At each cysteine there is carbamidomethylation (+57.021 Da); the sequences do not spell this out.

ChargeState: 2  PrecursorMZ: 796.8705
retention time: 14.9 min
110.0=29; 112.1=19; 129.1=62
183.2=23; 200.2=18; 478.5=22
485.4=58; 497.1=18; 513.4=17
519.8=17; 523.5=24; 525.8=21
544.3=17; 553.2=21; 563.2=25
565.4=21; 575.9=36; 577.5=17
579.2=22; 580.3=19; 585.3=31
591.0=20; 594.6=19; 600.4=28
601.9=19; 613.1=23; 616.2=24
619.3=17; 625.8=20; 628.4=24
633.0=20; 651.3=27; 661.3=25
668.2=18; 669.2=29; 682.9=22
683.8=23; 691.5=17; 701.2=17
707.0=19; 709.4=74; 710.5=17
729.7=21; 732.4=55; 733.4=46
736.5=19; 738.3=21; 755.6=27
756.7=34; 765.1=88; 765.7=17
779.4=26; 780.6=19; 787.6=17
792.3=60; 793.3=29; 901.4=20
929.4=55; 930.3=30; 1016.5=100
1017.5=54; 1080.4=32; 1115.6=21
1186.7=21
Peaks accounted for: y7 at 709.4 | y10 +SHM(ox) at 1080.4 | y12++ +AV at 625.8 | b5 at 513.4 | b6 +S at 600.4 | y6-NH3 at 563.2 | a2 at 200.2 | a5 at 485.4 | immonium H at 110.0 | y7 isotope at 710.5
Match: KVDAVSHM(ox)ESSGSSR [0.99]
Mods: oxidation on M8 | Calculated monoisotopic mass: 1591.7260 Da | Mass error: +0.3 ppm | Backbone bonds with an ion: 4 of 14 | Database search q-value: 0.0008 | From protein: Nascent polypeptide-associated complex subunit alpha, muscle-specific form (Naca, P70670) | Position in protein: 665-679 | Organism: Mus musculus | Observed mass: 1591.726 Da | Order not shown by the fragments: K1-D3, A4-V5, H7-M8, E9-R15

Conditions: Material from Mus musculus was analysed. Digestion was done with trypsin. Expect fragment mass errors of up to 0.5 m/z.